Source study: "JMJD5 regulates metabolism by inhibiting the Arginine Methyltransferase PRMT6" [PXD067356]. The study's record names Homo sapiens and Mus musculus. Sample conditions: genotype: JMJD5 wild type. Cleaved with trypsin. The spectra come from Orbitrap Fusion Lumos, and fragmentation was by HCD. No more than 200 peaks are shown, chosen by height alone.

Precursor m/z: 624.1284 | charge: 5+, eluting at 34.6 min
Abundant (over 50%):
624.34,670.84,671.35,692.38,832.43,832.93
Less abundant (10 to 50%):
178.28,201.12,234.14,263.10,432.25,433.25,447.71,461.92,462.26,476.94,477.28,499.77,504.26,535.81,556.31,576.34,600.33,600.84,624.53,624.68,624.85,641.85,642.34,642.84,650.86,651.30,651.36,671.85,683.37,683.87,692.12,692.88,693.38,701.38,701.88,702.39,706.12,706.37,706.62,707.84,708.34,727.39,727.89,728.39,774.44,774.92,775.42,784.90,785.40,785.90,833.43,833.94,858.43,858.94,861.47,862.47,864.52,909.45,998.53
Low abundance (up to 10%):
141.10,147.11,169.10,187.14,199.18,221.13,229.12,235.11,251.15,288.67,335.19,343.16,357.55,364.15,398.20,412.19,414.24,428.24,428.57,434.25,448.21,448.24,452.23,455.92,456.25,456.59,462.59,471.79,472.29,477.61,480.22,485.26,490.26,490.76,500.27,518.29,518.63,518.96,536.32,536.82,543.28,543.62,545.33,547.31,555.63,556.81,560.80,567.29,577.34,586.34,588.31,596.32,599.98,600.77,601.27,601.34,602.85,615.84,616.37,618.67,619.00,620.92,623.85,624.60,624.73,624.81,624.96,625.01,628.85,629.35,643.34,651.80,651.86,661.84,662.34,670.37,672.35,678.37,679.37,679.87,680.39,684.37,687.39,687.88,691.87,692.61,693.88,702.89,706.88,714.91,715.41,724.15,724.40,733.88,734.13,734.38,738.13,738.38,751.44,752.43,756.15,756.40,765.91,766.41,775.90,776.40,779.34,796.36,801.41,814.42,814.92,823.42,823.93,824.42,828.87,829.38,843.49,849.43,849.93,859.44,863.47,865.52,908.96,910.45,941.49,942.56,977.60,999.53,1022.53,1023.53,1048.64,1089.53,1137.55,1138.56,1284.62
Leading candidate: GPRHKPGIVQETTFDLGGDIHSGTALPTSK
Reliability: confident
Alternatives: nothing close
Mods: none | Monoisotopic mass: 3115.6051 Da | Precursor error: +0.2 ppm | Neutral mass: 3115.606 Da | Stretches of unproven order: G1-H4, P6-I8, G17-D19, G23-T24
Explained peaks: y1 at 147.11 | int DL-CO at 201.12 | int DL at 229.12 | y2 at 234.14 | int FD-CO at 235.11 | int IH at 251.15 | int FD at 263.10 | b5++ at 288.67 | y3 at 335.19 | int DLGG at 343.16 | b10+++ at 357.55 | int TFD at 364.15 | y4-H2O at 414.24 | y4 at 432.25 | y4 13C at 433.25 | b12+++ at 434.25 | b4 at 448.24 | b9++ at 471.79 | b9++ 13C at 472.29 | y15+++ at 485.26 | y10-H2O++ at 490.76 | y10++ at 499.77 | y10++ 13C at 500.27 | b10++ at 535.81 | b10++ 13C at 536.32 | b10++ 13C2 at 536.82 | y5 at 545.33 | y11-H2O++ at 547.31 | y11++ at 556.31 | y11++ 13C at 556.81 | b5 at 576.34 | b5 13C at 577.34 | b11++ at 600.33 | b11++ 13C at 600.84 | b11++ 13C2 at 601.34 | y6 at 616.37 | b12-H2O++ at 641.85 | b12++ at 650.86 | b12++ 13C at 651.36 | b12++ 13C2 at 651.86 | y14-H2O++ at 661.84 | y14-H2O++ 13C at 662.34 | y14++ at 670.84 | y14++ 13C at 671.35 | y14++ 13C2 at 671.85 | y14++ 13C3 at 672.35 | b13-H2O++ at 692.38 | b13-H2O++ 13C at 692.88 | b13-H2O++ 13C2 at 693.38 | b13-H2O++ 13C3 at 693.88 | b13++ at 701.38 | b13++ 13C at 701.88 | b13++ 13C2 at 702.39 | b13++ 13C3 at 702.89 | y15++ at 727.39 | y15++ 13C at 727.89 | y15++ 13C2 at 728.39 | b14-H2O++ at 765.91 | b14-H2O++ 13C at 766.41 | y8 at 774.44 | b14++ at 774.92 | b14++ 13C at 775.42 | y16++ at 784.90 | y16++ 13C at 785.40 | y16++ 13C2 at 785.90 | b15-H2O++ at 823.42 | b15-NH3++ at 823.93 | b15-NH3++ 13C at 824.42 | b15++ at 832.43 | b15++ 13C at 832.93 | b15++ 13C2 at 833.43 | b15++ 13C3 at 833.94 | b8 at 843.49 | y17-H2O++ at 849.43 | y17-H2O++ 13C at 849.93 | y17++ at 858.43 | y17++ 13C at 858.94 | y17++ 13C2 at 859.44 | y9 at 861.47 | y9 13C at 862.47 | y9 13C2 at 863.47 | y18++ at 908.96 | b9 at 942.56 | y10 at 998.53 | y10 13C at 999.53
Looks chimeric with: NGQTREHALLAYTLGVK (3+, m/z 624.34): y6 at 680.39 | y7 at 751.44 | y8 at 864.52 | y9 at 977.60 | y10 at 1048.64